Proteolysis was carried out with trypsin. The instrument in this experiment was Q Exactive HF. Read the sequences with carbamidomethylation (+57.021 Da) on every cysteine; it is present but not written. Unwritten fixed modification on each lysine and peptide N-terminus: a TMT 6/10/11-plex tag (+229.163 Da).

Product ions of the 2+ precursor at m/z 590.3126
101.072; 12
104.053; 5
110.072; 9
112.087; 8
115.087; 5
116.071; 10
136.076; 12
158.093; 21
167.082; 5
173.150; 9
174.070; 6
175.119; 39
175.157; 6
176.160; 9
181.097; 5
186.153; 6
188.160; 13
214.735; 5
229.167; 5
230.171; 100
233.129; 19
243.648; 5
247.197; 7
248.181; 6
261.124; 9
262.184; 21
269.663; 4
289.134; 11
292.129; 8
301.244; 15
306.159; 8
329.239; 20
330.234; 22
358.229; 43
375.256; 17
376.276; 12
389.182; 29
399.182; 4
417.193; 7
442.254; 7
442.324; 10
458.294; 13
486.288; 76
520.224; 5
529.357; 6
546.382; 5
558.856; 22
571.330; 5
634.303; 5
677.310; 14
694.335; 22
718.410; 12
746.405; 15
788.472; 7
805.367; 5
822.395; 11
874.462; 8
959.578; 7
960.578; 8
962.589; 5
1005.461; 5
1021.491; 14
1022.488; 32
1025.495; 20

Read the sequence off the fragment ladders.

The precursor appears at m/z 590.3126 with charge 2+; its neutral mass is 1178.611 Da.

The y-ion series, read from the C-terminus, with a start of 19.018 (water plus a proton):
y1 175.119: +156.101 = R
y2 306.159: +131.040 = M
y(n) 694.335: +388.176 = unidentified residues
y(n) 822.395: +128.060 = Q
Subtract the last y ion from the whole peptide (MH+): 357.22 = Q with the terminal +229.16

With a proton (1.007) as the starting point, the b ladder from the N-terminus reads:
b1 358.229: +357.222 = Q with the terminal +229.16
b2 486.288: +128.059 = Q
b4 746.405: +260.117 = a gap (could be L/I + M(+15.99), or P + Y, in either order)
b5 874.462: +128.057 = Q
From the final b ion to the whole peptide (MH+ minus water): 287.15 = a gap (could be M + R, or T + W, in either order)

Sequence with mass gaps: QQ{260.117}QMR.

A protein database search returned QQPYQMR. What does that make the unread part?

- PY: calculated 260.116, observed 260.117
Its calculated mass is 1178.607 Da, and the precursor gives 1178.611.

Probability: 0.95
Fragment assignments: {"y1": 175.119, "y2": 306.159, "y5": 694.335, "y6": 822.395, "b1": 358.229, "b2": 486.288, "b4": 746.405, "b5": 874.462, "y1-NH3": 158.093, "y2-NH3": 289.134, "y3-NH3": 417.193, "y5-NH3": 677.310, "y6-NH3": 805.367, "a1": 330.234, "a2": 458.294, "a4": 718.410, "QPY internal": 389.182, "PYQM internal": 520.224, "immonium Q": 101.072, "immonium M": 104.053, "immonium R-NH3": 112.087, "immonium Y": 136.076, "tag ion": 230.171}